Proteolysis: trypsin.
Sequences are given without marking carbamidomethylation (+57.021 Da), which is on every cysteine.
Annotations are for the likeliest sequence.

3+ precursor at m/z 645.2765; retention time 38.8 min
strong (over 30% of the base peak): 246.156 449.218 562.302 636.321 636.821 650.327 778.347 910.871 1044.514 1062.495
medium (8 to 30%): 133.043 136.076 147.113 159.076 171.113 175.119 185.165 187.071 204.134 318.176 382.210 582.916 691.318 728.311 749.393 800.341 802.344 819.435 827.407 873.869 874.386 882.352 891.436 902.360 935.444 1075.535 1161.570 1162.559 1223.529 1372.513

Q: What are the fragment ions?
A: {"133.043": "imm(C(cam))", "147.113": "y1", "171.113": "b2", "204.134": "y2", "318.176": "y3", "449.218": "y4", "562.302": "y5", "802.344": "y15(2+)", "882.352": "y16(2+)", "902.360": "y17-17(2+)", "910.871": "y17(2+)", "935.444": "y8", "1223.529": "y11", "1372.513": "b13"}

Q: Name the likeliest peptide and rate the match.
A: IGCGEGHCGACNVIMNGK [99%]

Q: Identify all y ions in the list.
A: y1, y2, y3, y4, y5, y8, y11, y15, y16 and y17.

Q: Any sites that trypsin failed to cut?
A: No.